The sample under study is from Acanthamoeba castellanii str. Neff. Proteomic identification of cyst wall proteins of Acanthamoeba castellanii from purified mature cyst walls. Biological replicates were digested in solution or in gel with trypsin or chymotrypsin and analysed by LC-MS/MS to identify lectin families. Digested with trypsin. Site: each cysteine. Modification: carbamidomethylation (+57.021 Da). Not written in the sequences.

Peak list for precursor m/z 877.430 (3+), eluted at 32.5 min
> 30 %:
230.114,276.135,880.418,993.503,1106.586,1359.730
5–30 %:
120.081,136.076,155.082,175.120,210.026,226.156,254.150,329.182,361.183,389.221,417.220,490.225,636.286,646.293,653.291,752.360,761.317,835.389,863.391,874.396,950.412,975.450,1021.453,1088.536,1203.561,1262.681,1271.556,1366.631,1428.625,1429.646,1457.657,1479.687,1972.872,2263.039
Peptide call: TQVFSTYSDNQPGVLIQVYEGER
How sure: almost certain, 99%
Modifications: none
Matched intensity: 61%
Backbone bonds with an ion: 12 of 22
Protein match: High molecular weight heat shock protein (ACA1_387860, L8GG56)
Residues: 428-450
Protein's organism: Acanthamoeba castellanii
Order not fixed by the main ion series: T1-Q2, F4-Q11, G13-V14, G21-E22
Fragment annotation: 1359.730 = y12 | 880.418 = y7 | 1106.586 = y9 | 993.503 = y8 | 230.114 = b2 | 653.291 = y5 | 120.081 = immonium F | 752.360 = y6 | 329.182 = b3 | 136.076 = immonium Y | 254.150 = int PGV | 175.120 = y1 | 155.082 = int PG | 361.183 = y3 | 490.225 = y4 | 1271.556 = b11 | 1262.681 = y11 | 863.391 = y7-NH3